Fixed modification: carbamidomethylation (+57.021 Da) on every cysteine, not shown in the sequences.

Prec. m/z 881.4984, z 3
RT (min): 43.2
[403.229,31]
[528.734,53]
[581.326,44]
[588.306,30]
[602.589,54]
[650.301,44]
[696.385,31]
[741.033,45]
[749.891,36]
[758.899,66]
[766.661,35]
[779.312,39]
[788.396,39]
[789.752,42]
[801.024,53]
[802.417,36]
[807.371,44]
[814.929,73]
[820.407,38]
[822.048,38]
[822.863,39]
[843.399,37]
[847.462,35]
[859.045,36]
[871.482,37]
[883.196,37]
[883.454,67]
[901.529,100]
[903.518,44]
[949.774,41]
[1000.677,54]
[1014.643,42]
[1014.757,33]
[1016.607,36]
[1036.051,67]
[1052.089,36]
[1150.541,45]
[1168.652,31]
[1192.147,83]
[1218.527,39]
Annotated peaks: y8 (901.529), b8 (903.518), b15++ (814.929), b16++ +L (871.482), b19++ +SEI (1036.051), b22++ +IAQ (1192.147), b14-NH3++ (749.891)
Candidates:
1. KNQGLHPKPIDSAELLSEIIAQIK, toss-up

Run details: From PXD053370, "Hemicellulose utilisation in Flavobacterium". The sample originates from Flavobacterium sp. F52. Sample details: strain: DSM2064 (UW101); material: whole cells; medium: minimal A medium with xyloglucan. Digestion enzyme: trypsin. What were the spectra measured on? Orbitrap Fusion.